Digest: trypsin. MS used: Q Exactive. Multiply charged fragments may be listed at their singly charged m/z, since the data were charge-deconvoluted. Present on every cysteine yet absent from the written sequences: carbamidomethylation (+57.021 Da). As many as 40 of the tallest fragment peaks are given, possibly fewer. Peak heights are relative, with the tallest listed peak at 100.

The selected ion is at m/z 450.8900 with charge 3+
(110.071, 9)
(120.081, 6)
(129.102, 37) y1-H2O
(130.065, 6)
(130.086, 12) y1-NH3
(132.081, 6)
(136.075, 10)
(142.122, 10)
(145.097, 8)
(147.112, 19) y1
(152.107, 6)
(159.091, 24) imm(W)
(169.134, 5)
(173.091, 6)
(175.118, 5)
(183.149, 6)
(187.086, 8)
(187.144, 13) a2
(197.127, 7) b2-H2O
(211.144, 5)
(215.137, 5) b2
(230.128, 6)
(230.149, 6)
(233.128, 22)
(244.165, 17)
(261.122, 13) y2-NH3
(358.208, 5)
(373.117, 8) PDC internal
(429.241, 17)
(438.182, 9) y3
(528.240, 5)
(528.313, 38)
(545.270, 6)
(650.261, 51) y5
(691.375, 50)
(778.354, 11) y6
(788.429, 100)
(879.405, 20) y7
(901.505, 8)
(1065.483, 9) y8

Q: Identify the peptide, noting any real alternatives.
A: {"LTAWTKPDCMK": "high"}

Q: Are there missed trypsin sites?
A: None were missed.

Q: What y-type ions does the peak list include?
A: y1, y3, y5, y6, y7 and y8.

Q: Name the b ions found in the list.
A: b2.

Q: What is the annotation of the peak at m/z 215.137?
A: Ion: b2. m/z: 215.137. Corresponds to the first 2 residues (LT), charge 1+.